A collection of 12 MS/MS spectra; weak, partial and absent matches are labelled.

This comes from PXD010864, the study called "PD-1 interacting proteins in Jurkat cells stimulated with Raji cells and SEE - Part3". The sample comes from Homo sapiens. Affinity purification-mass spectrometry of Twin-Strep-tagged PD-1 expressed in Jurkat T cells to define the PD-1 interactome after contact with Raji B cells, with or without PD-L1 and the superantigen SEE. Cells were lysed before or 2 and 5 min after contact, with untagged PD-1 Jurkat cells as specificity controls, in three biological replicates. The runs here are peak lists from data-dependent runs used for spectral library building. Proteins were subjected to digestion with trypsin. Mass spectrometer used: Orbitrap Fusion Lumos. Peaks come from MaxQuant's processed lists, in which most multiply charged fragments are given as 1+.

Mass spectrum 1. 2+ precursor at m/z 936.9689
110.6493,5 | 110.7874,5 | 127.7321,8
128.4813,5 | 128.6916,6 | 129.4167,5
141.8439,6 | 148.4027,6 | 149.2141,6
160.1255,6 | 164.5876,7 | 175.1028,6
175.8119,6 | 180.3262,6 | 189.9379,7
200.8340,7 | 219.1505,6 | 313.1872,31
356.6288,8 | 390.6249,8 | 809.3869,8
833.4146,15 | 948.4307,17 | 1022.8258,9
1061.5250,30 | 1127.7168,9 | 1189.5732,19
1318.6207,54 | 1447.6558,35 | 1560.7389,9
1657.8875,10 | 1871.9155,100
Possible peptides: {"IAQLEEQLDNETK(+57.02)ER": "30%", "IAQLEEQLDNETKE(+57.02)R": "20%", "IAQLEEQLDNE(+57.02)TKER": "20%", "anything else": "30%"}
What each peak is for the leading candidate:
m/z 313.1872: b3+
m/z 833.4146: y6+
m/z 948.4307: y7+
m/z 1061.5250: y8+
m/z 1189.5732: y9+
m/z 1318.6207: y10+
m/z 1447.6558: y11+
m/z 1560.7389: y12+

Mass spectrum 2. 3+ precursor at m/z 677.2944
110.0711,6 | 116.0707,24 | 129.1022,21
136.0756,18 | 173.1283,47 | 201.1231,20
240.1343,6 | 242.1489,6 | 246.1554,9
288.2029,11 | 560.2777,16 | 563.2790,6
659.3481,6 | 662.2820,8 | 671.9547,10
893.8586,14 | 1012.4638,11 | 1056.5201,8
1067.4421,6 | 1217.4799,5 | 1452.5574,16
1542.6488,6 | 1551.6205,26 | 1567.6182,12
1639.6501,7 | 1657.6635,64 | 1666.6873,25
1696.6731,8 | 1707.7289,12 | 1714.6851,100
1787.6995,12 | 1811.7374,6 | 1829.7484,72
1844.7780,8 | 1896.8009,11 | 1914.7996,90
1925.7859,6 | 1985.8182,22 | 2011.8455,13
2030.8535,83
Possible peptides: {"SLYVAEYHSEPVEDEKP with a calcium ion in place of two protons (+37.947 Da) (unlocalised)": "90%"}
Protein: Probable ATP-dependent RNA helicase DDX6 (DDX6, P26196); Species: Homo sapiens
What each peak is:
m/z 110.0711: Imm-H
m/z 116.0707: y1+
m/z 136.0756: Imm-Y
m/z 173.1283: a2+
m/z 201.1231: b2+
m/z 893.8586: b15++
m/z 1217.4799: b10+
m/z 1542.6488: b13+
m/z 1567.6182: y13+
m/z 1639.6501: b14-H2O+
m/z 1657.6635: b14+
m/z 1666.6873: y14+
m/z 1811.7374: y15-H2O+
m/z 1829.7484: y15+
m/z 1896.8009: b16-H2O+
m/z 1914.7996: b16+

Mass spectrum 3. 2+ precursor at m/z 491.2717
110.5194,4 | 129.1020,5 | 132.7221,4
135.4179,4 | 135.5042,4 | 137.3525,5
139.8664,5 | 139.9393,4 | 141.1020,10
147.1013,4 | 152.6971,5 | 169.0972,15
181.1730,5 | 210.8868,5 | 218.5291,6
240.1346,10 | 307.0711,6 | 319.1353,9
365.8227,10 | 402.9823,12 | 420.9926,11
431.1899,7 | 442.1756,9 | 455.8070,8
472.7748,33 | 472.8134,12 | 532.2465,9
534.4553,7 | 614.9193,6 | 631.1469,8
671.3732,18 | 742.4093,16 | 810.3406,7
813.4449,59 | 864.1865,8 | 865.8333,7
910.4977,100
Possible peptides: {"APAK(+57.02)ESPPK": "20%", "APAKE(+57.02)SPPK": "15%", "anything else": "65%"}
What each peak is for the leading candidate:
m/z 129.1020: y1-H2O+
m/z 141.1020: a2+
m/z 169.0972: b2+
m/z 240.1346: b3+
m/z 742.4093: y6+
m/z 813.4449: y7+
m/z 910.4977: y8+

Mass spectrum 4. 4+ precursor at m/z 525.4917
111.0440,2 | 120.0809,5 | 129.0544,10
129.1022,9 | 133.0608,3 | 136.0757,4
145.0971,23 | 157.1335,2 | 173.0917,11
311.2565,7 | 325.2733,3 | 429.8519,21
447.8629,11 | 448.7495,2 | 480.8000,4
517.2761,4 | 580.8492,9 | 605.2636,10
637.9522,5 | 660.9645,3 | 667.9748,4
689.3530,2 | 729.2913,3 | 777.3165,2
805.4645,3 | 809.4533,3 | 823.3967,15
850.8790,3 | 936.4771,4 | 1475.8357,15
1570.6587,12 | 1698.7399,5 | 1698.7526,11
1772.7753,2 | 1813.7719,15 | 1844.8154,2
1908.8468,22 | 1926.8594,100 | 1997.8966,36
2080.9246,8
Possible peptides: {"TALDKIEEMEMTNSHLAK, carrying a calcium ion in place of two protons (+37.947 Da) at an undetermined site": "40%", "anything else": "60%"}
What each peak is:
m/z 129.1022: y1-H2O+
m/z 145.0971: a2+
m/z 173.0917: b2+
m/z 605.2636: y15+++
m/z 729.2913: y12++
m/z 777.3165: y13-NH3++
m/z 1570.6587: y13+
m/z 1698.7526: y14+
m/z 1813.7719: y15+
m/z 1908.8468: y16-H2O+
m/z 1926.8594: y16+
m/z 1997.8966: y17+

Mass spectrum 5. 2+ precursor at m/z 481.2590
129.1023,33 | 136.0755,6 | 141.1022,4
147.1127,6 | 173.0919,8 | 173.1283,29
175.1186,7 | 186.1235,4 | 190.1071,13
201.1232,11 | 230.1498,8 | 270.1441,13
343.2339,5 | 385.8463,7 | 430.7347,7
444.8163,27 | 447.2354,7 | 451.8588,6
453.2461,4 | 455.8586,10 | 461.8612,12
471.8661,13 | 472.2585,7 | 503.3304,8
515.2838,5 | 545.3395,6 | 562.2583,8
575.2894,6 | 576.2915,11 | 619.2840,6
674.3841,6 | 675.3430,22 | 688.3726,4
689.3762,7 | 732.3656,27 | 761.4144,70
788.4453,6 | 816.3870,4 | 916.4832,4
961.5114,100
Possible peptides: {"TKID(+57.02)WNK": "40%", "anything else": "60%"}
What each peak is:
m/z 129.1023: y1-H2O+
m/z 147.1127: y1+
m/z 230.1498: b2+
m/z 343.2339: b3+
m/z 430.7347: y6++
m/z 447.2354: y3+
m/z 515.2838: b4+
m/z 619.2840: y4+
m/z 732.3656: y5+
m/z 961.5114: prec+

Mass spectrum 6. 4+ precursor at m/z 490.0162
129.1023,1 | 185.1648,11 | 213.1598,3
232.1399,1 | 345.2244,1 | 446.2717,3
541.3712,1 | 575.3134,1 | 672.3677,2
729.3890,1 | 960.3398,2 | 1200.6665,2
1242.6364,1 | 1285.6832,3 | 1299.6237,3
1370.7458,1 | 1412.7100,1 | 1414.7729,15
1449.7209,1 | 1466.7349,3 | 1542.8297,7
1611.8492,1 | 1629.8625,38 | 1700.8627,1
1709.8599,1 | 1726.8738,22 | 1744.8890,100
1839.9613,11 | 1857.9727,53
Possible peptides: unassigned

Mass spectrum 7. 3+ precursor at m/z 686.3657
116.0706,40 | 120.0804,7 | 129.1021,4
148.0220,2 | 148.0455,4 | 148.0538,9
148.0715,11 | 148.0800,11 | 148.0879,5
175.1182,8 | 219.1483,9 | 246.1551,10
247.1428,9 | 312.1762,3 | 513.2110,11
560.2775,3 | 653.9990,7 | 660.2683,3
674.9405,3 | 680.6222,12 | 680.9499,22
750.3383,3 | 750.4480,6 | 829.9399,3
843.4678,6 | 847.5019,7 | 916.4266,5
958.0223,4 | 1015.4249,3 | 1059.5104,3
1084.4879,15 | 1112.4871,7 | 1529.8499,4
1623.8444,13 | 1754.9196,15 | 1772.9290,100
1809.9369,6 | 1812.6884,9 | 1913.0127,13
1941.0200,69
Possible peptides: unidentified

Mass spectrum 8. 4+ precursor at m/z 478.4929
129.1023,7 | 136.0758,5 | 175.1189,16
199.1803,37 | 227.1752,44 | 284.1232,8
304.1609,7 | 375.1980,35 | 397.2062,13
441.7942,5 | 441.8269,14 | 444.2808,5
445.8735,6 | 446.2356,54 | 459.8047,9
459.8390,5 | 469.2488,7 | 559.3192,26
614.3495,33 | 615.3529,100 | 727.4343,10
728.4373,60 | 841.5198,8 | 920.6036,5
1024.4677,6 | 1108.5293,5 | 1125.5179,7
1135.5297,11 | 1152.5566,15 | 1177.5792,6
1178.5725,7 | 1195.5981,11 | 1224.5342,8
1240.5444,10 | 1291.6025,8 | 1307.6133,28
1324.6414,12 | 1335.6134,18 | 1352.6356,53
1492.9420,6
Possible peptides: no reliable match

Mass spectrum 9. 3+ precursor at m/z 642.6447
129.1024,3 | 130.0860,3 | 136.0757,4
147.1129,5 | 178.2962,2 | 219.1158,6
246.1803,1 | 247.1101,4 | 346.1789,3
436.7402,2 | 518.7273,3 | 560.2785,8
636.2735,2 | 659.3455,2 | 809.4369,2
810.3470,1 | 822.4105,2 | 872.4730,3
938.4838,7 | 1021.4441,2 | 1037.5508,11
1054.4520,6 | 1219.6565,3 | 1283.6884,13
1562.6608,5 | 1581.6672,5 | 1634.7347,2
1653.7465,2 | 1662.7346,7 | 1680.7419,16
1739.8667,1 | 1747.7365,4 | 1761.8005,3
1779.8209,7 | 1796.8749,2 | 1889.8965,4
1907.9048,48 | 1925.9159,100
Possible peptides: {"EGMQLISEKPETEAVVK with a calcium ion in place of two protons (+37.947 Da) (unlocalised)": "40%", "anything else": "60%"}
What each peak is:
m/z 129.1024: y1-H2O+
m/z 130.0860: y1-NH3+
m/z 147.1129: y1+
m/z 246.1803: y2+
m/z 436.7402: y8++
m/z 518.7273: b9-H2O++
m/z 872.4730: y8+
m/z 1054.4520: b9+
m/z 1581.6672: b14+
m/z 1662.7346: b15-H2O+
m/z 1680.7419: b15+
m/z 1739.8667: y15+
m/z 1761.8005: b16-H2O+
m/z 1779.8209: b16+
m/z 1796.8749: y16+
m/z 1925.9159: prec+

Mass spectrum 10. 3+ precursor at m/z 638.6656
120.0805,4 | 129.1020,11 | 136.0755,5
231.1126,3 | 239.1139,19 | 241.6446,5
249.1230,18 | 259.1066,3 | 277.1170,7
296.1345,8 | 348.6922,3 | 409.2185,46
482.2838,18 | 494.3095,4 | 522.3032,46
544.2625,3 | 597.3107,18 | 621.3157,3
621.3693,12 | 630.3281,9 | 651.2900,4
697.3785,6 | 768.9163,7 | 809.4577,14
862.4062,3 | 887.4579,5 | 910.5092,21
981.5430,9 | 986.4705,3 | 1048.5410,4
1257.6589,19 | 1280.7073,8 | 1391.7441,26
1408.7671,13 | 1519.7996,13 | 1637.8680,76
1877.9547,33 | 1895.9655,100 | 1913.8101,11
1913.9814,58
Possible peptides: {"EFTQQNK(+57.02)ATLVDHGIR": "75%", "anything else": "25%"}
What each peak is:
m/z 120.0805: Imm-F
m/z 241.6446: y4++
m/z 249.1230: a2+
m/z 259.1066: b2-H2O+
m/z 277.1170: b2+
m/z 348.6922: y6++
m/z 482.2838: y4+
m/z 544.2625: b9-H2O++
m/z 597.3107: y5+
m/z 768.9163: y13++
m/z 809.4577: y7+
m/z 910.5092: y8+
m/z 981.5430: y9+
m/z 986.4705: b8-H2O+
m/z 1280.7073: y11+
m/z 1391.7441: y12-NH3+
m/z 1408.7671: y12+
m/z 1519.7996: y13-NH3+
m/z 1637.8680: y14+
m/z 1913.9814: prec+

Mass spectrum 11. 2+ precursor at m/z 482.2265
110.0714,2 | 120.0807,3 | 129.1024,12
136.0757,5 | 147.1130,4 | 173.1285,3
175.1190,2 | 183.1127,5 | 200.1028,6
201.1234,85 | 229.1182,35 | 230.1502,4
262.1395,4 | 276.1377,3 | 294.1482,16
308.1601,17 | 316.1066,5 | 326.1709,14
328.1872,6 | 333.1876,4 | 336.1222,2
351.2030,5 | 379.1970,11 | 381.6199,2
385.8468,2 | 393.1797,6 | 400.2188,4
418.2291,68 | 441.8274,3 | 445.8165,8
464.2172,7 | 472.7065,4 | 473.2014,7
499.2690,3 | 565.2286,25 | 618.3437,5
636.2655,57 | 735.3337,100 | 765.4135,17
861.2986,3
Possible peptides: {"DIVAGDMS(+27.99)K": "90%"}
Mods: formylation on S8; Backbone bonds with an ion: 6 of 8; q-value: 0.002; Protein: Lymphocyte-specific protein 1 (LSP1, P33241); Species: Homo sapiens; Residues the ladder does not order: D1-I2, G5-D6
What each peak is:
m/z 129.1024: y1-H2O+
m/z 147.1130: y1+
m/z 201.1234: a2+
m/z 229.1182: b2+
m/z 262.1395: y2+
m/z 328.1872: b3+
m/z 393.1797: y3+
m/z 565.2286: y5+
m/z 636.2655: y6+
m/z 735.3337: y7+

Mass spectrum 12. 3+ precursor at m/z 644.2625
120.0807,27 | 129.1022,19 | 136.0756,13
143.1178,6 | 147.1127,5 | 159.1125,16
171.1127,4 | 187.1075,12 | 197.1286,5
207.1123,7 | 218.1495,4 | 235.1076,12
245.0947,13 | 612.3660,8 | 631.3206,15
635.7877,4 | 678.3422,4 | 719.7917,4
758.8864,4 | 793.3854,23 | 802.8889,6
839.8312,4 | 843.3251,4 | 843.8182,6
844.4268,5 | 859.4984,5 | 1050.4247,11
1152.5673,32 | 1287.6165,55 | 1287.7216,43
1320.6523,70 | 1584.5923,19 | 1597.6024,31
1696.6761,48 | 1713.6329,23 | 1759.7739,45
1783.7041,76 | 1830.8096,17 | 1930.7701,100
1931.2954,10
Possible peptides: {"FSVC(+57.02)VLGDQQHC(+57.02)DEAK + a calcium ion in place of two protons (+37.947 Da) (site open)": "35%", "anything else": "65%"}
What each peak is:
m/z 120.0807: Imm-F
m/z 129.1022: y1-H2O+
m/z 147.1127: y1+
m/z 207.1123: a2+
m/z 218.1495: y2+
m/z 235.1076: b2+
m/z 839.8312: y14-H2O++
m/z 1584.5923: b13+
m/z 1597.6024: y13+
m/z 1696.6761: y14+
m/z 1713.6329: b14+
m/z 1783.7041: y15+
m/z 1930.7701: prec+